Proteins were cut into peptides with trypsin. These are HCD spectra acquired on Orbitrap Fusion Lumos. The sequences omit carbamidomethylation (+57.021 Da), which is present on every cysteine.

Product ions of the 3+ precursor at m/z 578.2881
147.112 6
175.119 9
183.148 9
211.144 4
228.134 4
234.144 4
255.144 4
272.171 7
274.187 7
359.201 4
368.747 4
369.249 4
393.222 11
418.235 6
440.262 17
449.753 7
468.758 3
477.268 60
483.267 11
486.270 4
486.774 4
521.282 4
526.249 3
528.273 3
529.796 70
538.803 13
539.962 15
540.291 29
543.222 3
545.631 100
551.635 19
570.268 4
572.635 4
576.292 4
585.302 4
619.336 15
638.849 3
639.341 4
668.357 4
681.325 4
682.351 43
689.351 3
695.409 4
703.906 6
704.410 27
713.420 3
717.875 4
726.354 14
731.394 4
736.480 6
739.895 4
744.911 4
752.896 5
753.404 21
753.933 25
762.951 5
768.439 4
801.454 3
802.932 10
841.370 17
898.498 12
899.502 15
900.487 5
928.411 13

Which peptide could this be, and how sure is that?
RAQTTARVS[+79.9663]PPESPR
Confidence: 0.99

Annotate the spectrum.
175.119 y1 | 272.171 y2 | 359.201 y3 | 585.302 y5 | 682.351 y6 | 393.222 b7²⁺ | 526.249 b9²⁺ | 255.144 y2-NH3 | 739.895 y14-H3PO4²⁺ | 540.291 b5-H2O | 477.268 b9-H3PO4²⁺ | 638.849 b12-H3PO4²⁺ | 545.631 parent-H3PO4³⁺